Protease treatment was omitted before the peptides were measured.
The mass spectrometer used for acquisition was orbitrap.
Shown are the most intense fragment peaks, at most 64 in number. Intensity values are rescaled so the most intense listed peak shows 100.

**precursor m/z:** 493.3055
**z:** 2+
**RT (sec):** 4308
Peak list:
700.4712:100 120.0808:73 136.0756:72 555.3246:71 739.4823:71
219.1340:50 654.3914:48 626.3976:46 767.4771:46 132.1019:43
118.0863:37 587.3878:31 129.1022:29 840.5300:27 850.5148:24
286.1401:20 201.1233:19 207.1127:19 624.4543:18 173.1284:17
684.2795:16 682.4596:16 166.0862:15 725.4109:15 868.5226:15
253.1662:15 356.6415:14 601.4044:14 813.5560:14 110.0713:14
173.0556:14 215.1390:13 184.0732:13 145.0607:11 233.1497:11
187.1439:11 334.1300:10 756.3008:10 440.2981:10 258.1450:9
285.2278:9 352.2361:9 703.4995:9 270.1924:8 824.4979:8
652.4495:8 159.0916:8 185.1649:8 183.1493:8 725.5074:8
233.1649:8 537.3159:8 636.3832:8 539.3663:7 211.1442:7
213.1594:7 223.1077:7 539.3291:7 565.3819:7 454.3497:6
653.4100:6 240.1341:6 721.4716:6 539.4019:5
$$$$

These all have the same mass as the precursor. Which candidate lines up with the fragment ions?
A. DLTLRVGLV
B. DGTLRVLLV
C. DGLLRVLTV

Candidate C.

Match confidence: confident
Fragment annotation: 700.4712 y6, 555.3246 b5, 739.4823 a7, 219.1340 y2, 654.3914 b6, 626.3976 a6, 767.4771 b7, 118.0863 y1, 587.3878 y5, 840.5300 a8, 850.5148 b8-H2O, 286.1401 b3, 201.1233 y2-H2O, 682.4596 y6-H2O, 868.5226 b8, 813.5560 y7, 173.0556 b2, 215.1390 internal LT, 145.0607 a2, 187.1439 internal LT-CO, 440.2981 internal GLLR, 258.1450 a3, 270.1924 internal LR, 185.1649 internal VL-CO, 537.3159 b5-H2O, 636.3832 b6-H2O, 213.1594 internal VL